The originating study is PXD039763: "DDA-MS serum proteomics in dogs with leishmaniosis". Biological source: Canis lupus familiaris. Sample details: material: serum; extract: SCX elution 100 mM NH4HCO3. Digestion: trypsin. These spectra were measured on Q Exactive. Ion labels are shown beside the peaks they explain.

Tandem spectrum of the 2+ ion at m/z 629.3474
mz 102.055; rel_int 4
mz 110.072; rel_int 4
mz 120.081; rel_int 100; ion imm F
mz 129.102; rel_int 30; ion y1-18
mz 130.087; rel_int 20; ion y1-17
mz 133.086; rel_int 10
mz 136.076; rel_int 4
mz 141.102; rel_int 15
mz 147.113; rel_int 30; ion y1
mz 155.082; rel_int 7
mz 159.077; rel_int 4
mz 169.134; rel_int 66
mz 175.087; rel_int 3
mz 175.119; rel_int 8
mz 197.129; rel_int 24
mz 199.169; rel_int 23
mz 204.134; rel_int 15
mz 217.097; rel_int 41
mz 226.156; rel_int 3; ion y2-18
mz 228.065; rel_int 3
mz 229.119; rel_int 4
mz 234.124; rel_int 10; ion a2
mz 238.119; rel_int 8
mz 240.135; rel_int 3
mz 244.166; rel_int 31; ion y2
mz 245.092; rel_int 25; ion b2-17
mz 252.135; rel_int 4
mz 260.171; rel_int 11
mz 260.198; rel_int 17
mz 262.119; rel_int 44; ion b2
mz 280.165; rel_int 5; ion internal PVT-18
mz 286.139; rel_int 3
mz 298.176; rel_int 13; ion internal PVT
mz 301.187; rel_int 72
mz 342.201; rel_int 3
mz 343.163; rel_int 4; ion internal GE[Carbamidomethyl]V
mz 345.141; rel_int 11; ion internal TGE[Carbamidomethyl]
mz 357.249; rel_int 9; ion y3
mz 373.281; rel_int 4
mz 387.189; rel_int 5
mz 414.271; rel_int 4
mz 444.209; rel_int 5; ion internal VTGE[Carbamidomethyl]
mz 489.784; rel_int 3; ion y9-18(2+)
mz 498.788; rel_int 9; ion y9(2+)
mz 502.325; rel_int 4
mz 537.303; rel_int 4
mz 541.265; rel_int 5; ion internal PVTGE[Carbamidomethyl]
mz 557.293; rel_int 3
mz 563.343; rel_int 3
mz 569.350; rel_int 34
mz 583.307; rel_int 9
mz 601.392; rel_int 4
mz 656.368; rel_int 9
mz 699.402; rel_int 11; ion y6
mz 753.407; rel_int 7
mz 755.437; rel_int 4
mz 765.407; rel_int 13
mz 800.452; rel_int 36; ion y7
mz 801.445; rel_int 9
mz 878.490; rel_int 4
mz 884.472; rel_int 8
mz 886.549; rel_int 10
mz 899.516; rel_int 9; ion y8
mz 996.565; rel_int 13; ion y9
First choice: FNPVTGE[Carbamidomethyl]VLPK - likely